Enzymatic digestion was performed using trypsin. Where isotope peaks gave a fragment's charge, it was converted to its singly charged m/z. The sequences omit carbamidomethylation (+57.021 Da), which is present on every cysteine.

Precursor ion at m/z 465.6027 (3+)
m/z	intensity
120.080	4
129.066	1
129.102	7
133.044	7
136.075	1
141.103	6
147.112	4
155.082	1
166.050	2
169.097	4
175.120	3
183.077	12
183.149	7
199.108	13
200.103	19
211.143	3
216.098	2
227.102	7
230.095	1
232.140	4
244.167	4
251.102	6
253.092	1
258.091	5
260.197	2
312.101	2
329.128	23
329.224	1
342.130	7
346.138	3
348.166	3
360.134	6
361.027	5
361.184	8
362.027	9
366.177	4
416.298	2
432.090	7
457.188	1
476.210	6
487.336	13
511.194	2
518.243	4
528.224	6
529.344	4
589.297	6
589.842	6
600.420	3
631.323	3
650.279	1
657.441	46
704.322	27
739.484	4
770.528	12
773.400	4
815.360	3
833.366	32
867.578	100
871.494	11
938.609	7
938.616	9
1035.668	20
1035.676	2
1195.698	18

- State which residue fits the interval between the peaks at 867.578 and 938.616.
  The residue mass of alanine (A) is 71.037, which matches the gap of 71.038.

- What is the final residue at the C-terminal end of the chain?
  Lysine (K).

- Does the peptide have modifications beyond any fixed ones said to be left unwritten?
  The answer is no.

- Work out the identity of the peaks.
  129.102 -> y1-H2O, 133.044 -> imm. C(cam), 141.103 -> int PA-CO, 147.112 -> y1, 169.097 -> int PA, 183.077 -> b2-NH3, 183.149 -> int PI-CO, 200.103 -> b2, 211.143 -> int PI, 230.095 -> int CP-CO, 258.091 -> int CP, 329.128 -> int CPA, 329.224 -> y6^2, 360.134 -> b3, 416.298 -> y3, 457.188 -> b4, 487.336 -> y4, 511.194 -> b5-NH3, 528.224 -> b5, 589.842 -> y11-NH3^2, 600.420 -> y5, 657.441 -> y6, 770.528 -> y7, 867.578 -> y8, 938.616 -> y9, 1035.668 -> y10, 1195.698 -> y11

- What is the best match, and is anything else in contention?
  1) AQCPAPIGLALRK | 99%

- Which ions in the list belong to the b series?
  b2, b3, b4 and b5.

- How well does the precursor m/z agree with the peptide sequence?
  The computed m/z is 465.6027; the error is therefore -0.1 ppm.